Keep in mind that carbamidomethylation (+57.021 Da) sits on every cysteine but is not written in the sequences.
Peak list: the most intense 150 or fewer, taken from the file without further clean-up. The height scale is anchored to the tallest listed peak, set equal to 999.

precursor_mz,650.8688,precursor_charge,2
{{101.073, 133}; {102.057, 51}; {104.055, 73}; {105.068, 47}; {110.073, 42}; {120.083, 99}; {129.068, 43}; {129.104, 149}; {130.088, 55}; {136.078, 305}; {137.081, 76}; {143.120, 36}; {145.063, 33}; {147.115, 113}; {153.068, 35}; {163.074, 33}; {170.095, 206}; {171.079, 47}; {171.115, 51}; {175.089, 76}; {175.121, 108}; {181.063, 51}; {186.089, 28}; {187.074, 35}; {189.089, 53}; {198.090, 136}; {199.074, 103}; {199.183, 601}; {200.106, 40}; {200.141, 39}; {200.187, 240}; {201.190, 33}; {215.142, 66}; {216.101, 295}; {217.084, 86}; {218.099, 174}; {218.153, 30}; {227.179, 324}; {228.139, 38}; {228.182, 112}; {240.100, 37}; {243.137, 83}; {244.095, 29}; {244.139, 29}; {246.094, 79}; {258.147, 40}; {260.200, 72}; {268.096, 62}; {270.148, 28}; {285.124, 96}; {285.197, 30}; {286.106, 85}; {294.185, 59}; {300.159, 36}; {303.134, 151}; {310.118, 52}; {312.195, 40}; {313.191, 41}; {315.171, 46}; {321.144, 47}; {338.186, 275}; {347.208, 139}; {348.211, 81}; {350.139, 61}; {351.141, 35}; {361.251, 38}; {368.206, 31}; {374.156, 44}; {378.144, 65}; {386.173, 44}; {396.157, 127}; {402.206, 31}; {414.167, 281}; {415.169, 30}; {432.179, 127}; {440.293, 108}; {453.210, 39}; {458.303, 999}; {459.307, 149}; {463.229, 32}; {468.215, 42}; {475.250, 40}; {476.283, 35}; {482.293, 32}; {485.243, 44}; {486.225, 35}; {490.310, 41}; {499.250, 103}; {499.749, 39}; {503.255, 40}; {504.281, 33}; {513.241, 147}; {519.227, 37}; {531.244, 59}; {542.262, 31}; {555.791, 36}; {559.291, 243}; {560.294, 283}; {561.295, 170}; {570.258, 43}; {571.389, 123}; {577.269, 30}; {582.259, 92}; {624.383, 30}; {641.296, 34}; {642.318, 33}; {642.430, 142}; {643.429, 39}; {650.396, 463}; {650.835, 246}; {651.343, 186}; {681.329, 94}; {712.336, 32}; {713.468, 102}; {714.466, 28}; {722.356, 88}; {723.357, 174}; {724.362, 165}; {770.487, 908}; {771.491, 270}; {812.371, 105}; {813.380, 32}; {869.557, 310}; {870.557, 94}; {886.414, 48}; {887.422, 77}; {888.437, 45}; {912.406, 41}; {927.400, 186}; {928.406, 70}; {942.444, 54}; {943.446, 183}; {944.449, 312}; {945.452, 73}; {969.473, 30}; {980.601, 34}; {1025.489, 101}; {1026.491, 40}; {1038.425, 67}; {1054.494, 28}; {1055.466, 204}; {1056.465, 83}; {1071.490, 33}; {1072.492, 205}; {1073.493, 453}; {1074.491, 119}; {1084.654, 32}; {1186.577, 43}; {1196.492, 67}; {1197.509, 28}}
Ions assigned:
101.07: imm. Q
102.06: a(1)+
129.10: y(1)-H2O+
130.09: y(1)-NH3+
147.12: y(1)+
189.09: a(2)+
199.07: b(2)-H2O+
200.11: int. GAA
217.08: b(2)+
228.14: int. VGA
260.20: y(2)+
285.12: int. SSQ-H2O
286.11: b(3)-H2O+
294.19: int. IPT-H2O
303.13: int. SSQ
312.20: int. IPT
313.19: int. GAAI
315.17: int. SQV
361.25: y(3)+
402.21: int. SSQV
414.17: b(4)-H2O+
415.17: b(4)-H2O+ 13C
432.18: b(4)+
440.29: y(4)-H2O+
458.30: y(4)+
459.31: y(4)+ 13C
490.31: y(10)-H2O++
503.26: a(5)+
513.24: b(5)-H2O+
531.24: b(5)+
570.26: b(6)-H2O+
571.39: y(5)+
641.30: b(7)-H2O+
642.43: y(6)+
643.43: y(6)+ 13C
712.34: b(8)-H2O+
713.47: y(7)+
714.47: y(7)+ 13C
770.49: y(8)+
771.49: y(8)+ 13C
869.56: y(9)+
870.56: y(9)+ 13C
1084.65: y(11)+
Suggested sequence: ESSQVGAAIPTLK
Chance of being right: 0.99
Alternatives: -
Modifications: none
Formula: C56H97N15O20
Theoretical neutral mass: 1299.7034 Da
Error: +15.1 ppm
Explained intensity: 35%
Bonds covered: 10 of 12
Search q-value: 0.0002
Order not fixed by the main ion series: E1-S2, S3-Q4
Looks chimeric with: LLEGYYPDTAR [z=2] - y(1)+ 175.12, b(2)+ 227.18, y(3)+ 347.21, y(5)+ 559.29, y(6)+ 722.36, y(8)+ 942.44, y(9)+ 1071.49

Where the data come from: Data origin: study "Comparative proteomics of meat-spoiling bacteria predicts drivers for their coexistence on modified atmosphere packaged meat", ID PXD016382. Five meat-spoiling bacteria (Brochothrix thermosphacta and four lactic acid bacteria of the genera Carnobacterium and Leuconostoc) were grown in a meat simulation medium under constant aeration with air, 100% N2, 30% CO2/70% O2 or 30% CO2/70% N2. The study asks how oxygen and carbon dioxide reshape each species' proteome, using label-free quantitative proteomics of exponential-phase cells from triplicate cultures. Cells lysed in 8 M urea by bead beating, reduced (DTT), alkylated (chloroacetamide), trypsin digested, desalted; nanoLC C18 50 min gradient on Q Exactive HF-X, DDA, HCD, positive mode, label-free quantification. Experimental condition: material: bacterial cells; medium: meat simulation medium; time: exponential growth phase. The proteins were cleaved with trypsin. Fragmentation by HCD; spectra measured on Q Exactive HF-X.